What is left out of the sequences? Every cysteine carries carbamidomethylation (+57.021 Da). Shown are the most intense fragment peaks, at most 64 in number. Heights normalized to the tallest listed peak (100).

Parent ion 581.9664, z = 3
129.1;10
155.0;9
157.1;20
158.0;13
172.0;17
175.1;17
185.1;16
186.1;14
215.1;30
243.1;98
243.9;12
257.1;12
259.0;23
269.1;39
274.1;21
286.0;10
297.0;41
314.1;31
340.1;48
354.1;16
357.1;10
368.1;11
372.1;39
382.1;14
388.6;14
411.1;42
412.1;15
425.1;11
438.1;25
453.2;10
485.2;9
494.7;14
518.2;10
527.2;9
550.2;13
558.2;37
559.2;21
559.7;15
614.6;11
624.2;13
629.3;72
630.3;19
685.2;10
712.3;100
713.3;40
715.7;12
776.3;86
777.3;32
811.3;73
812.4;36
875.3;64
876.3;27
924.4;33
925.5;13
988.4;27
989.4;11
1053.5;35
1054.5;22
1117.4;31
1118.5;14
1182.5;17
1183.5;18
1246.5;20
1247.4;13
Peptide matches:
#1 AGNAALEELVM[Oxidation]AFHVR, probability 99%
Mods: oxidation on M11
Molecular formula: C76H122N22O23S
Mass error: -0.0 ppm
Matched intensity: 55%
Source protein: 2-isopropylmalate synthase (leuA, Q112U2)
Location: 242-257
Observed mass: 1742.877 Da
Residues whose order the peaks leave open: A1-G2, A5-L6
Assigned peaks: 129.1 -> b2+; 157.1 -> y1-H2O+; 175.1 -> y1+; 215.1 -> a3+; 243.1 -> b3+; 257.1 -> y2-NH3+; 274.1 -> y2+; 297.0 -> b4-NH3+; 314.1 -> b4+; 357.1 -> a5+; 368.1 -> b5-NH3+; 388.6 -> y6++; 411.1 -> y3+; 412.1 -> y3+ 13C; 438.1 -> y7++; 485.2 -> b10++; 494.7 -> y8++; 558.2 -> y4+; 559.7 -> y9++; 624.2 -> y10++; 629.3 -> y5+; 630.3 -> y5+ 13C; 715.7 -> y12++; 776.3 -> y6+; 777.3 -> y6+ 13C; 875.3 -> y7+; 876.3 -> y7+ 13C; 988.4 -> y8+; 989.4 -> y8+ 13C; 1117.4 -> y9+; 1118.5 -> y9+ 13C; 1246.5 -> y10+; 1247.4 -> y10+ 13C

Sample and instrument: organism=Trichodesmium erythraeum IMS101. Experimental condition: strain: IMS101. The proteins underwent trypsin digestion. Which instrument? Orbitrap Fusion. Fragment tolerance: 0.5 m/z.